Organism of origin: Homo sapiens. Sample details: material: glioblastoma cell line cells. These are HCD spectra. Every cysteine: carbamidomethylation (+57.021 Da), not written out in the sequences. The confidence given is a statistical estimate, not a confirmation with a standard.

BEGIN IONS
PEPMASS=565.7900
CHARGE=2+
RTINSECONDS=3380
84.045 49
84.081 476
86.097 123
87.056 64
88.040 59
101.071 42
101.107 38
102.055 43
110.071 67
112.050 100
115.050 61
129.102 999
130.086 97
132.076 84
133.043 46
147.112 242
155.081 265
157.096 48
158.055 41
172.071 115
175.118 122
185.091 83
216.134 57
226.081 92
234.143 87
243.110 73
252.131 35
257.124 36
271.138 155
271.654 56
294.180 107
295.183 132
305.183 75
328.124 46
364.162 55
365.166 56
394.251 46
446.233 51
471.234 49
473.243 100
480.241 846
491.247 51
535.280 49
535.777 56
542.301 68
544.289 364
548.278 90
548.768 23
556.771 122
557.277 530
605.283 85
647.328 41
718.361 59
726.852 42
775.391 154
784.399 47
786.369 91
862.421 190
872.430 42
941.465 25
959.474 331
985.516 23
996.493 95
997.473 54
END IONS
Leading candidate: [Carbamyl]-KPSGLNGEASK [near certain]
Chemical formula: C46H79N15O18
Precursor mass error: -6.5 ppm
Intensity explained: 58%
Bond coverage: 9 of 10
Source protein: CD44 antigen (CD44, P16070)
Protein positions: 695-705
Protein's organism: Homo sapiens
Order not shown by the fragments: G7-E8
Annotated peaks: 84.05 Imm-E-H2O, 84.08 Imm-K-NH3, 86.10 Imm-L/I, 87.06 Imm-N, 101.11 Imm-K, 102.06 Imm-E, 129.10 y1-H2O, 130.09 y1-NH3, 147.11 y1, 216.13 y2-H2O, 234.14 y2, 252.13 b2-NH3, 305.18 y3, 471.23 y10-H2O 2+, 480.24 y10 2+, 491.25 y5, 557.28 parent-NH3 2+, 605.28 y6, 718.36 y7, 775.39 y8, 862.42 y9, 941.47 y10-H2O, 959.47 y10